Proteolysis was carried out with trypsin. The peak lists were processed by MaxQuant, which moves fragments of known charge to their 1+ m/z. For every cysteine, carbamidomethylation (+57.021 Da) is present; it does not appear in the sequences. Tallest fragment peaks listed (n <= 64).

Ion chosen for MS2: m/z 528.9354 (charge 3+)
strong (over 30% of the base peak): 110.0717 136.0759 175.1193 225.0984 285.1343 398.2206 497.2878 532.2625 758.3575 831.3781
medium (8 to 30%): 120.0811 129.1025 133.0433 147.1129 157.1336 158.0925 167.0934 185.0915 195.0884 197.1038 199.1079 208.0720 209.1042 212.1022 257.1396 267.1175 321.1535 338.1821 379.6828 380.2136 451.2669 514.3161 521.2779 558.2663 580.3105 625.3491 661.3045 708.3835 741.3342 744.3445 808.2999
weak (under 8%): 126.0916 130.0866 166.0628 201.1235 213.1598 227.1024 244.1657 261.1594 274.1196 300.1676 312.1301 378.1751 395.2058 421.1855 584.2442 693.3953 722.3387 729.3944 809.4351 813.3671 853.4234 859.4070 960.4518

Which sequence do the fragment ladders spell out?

Precursor m/z = 528.9354, charge = 3+, neutral mass = 1583.784 Da.

Beginning at water plus a proton (19.018), read the y ions from the C-terminus:
y1 175.1193: +156.1015 = R
y2 338.1821: +163.0628 = Y
y4 532.2625: +194.0804 = tentatively G + H, order unknown
y5 661.3045: +129.0420 = E
y6 758.3575: +97.0530 = P
y7 859.4070: +101.0495 = T
y8 960.4518: +101.0448 = T
Subtract the last y ion from the whole peptide (MH+): 624.34 = a stretch of undetermined residues

b ladder, read from the N-terminal end, beginning with a proton (1.007):
b2 285.1343: +284.1270 = tentatively F + H, order unknown
b3 398.2206: +113.0863 = L/I
b4 497.2878: +99.0672 = V
b5 625.3491: +128.0613 = Q

Combined: [gap 284.1270]LVQTTPE[gap 194.0804]YR. These steps give only the mass of each gap. Read L as L or I.

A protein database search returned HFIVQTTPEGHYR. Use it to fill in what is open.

284.1270: HF, 284.127 by calculation
194.0804: GH, 194.080 by calculation
Calculated mass 1583.784 Da; observed 1583.784 Da.

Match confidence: almost certain, 99%
Fragment matches: {"y6": 758.3575, "immonium H": 110.0717, "y1": 175.1193, "b2": 285.1343, "y4": 532.2625, "b4": 497.2878, "b3": 398.2206, "immonium Y": 136.0759, "b6-18": 708.3835, "y5": 661.3045, "y6^2+": 379.6828, "a2": 257.1396, "b5": 625.3491, "y1-17": 158.0925, "y2": 338.1821, "immonium F": 120.0811, "TP internal": 199.1079, "GH internal": 195.0884, "y2-17": 321.1535, "y6-17": 741.3342, "GH-28 internal": 167.0934, "b7-18": 809.4351, "PE internal": 227.1024, "FI internal": 261.1594, "y7": 859.4070, "y8": 960.4518, "PEGHY internal": 584.2442, "PEGH internal": 421.1855, "IV internal": 213.1598}